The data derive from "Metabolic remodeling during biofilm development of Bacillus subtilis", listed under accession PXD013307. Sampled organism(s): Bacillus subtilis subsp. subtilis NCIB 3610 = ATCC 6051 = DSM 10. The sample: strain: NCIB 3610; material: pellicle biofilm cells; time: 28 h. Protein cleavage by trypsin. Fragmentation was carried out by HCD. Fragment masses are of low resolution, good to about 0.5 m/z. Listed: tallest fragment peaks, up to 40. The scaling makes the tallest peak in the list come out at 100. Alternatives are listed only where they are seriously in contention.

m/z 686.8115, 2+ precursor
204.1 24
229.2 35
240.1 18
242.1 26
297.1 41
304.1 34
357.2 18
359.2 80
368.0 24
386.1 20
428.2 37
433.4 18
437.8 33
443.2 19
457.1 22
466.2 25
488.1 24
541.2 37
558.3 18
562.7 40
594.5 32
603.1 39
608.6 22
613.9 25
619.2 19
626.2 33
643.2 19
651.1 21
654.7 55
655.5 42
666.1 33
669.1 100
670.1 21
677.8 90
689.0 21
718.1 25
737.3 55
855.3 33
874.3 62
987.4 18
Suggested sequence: ALGM(ox)EHDGIEER, high, 99%
Modified residues: oxidation on M4
Formula: C55H89N17O22S
Monoisotopic mass: 1371.6089 Da
Precursor mass error: -0.3 ppm
Matched intensity: 24%
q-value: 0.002
Protein: Alpha-galactosidase (melA, O34645)
Position in protein: 182-193
Protein's organism: Bacillus subtilis
Neutral mass: 1371.608 Da
Ions assigned: b3 = 242.1, y2 = 304.1, y7++ = 428.2, y3 = 433.4, y5 = 603.1, y11++ = 651.1, precursor-H2O++ = 677.8, y6 = 718.1, y7 = 855.3